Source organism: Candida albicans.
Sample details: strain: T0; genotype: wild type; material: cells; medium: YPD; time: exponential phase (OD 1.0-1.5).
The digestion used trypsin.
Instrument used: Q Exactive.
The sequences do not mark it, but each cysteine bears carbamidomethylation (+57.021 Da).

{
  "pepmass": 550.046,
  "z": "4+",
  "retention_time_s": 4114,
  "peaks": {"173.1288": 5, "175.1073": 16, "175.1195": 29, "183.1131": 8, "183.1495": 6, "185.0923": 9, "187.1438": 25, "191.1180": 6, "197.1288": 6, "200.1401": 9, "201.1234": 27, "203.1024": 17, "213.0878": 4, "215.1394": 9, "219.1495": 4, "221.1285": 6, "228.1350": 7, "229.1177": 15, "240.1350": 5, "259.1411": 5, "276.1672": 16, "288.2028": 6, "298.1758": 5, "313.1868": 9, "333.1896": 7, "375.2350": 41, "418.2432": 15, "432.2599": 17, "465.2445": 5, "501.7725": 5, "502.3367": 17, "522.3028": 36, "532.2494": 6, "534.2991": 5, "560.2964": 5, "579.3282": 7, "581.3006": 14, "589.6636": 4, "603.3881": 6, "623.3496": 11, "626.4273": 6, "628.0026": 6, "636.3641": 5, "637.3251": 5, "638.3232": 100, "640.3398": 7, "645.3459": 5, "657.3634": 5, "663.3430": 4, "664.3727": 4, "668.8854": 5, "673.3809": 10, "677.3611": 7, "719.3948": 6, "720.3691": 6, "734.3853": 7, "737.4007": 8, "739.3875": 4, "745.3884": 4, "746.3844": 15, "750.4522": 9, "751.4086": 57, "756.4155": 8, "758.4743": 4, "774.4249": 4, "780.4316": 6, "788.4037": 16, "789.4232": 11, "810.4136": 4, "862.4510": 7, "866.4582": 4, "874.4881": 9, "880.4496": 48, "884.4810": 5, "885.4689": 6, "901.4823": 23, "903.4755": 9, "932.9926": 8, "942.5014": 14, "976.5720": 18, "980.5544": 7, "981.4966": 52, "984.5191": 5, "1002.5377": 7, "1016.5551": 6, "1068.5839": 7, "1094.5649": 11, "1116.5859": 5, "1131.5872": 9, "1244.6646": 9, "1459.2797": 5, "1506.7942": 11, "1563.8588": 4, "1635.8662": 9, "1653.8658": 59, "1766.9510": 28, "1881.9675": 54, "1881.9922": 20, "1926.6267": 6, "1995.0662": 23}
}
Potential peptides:
* TTLDIFRQQLTELGYKDR - firm, 99%
Mods: none; Molecular formula: C97H157N27O31; Monoisotopic mass: 2196.1539 Da; Intensity explained: 51%; Species: Candida albicans
Ions assigned:
- 175.1073: a2
- 175.1195: y1
- 185.0923: b2-H2O
- 187.1438: internal TL-CO
- 197.1288: internal TL-H2O
- 201.1234: internal LD-CO
- 203.1024: b2
- 215.1394: internal TL
- 229.1177: internal LD
- 298.1758: b3-H2O
- 418.2432: y3
- 560.2964: internal FRQQ
- 581.3006: y4
- 589.6636: y14³⁺
- 628.0026: y15³⁺
- 638.3232: y5
- 734.3853: y6-NH3
- 745.3884: y12-NH3²⁺
- 751.4086: y6
- 780.4316: b13²⁺
- 862.4510: y7-H2O
- 880.4496: y7
- 932.9926: y15-NH3²⁺
- 981.4966: y8
- 1094.5649: y9
- 1506.7942: y12
- 1635.8662: y13-H2O
- 1653.8658: y13
- 1766.9510: y14
- 1881.9922: y15
- 1995.0662: y16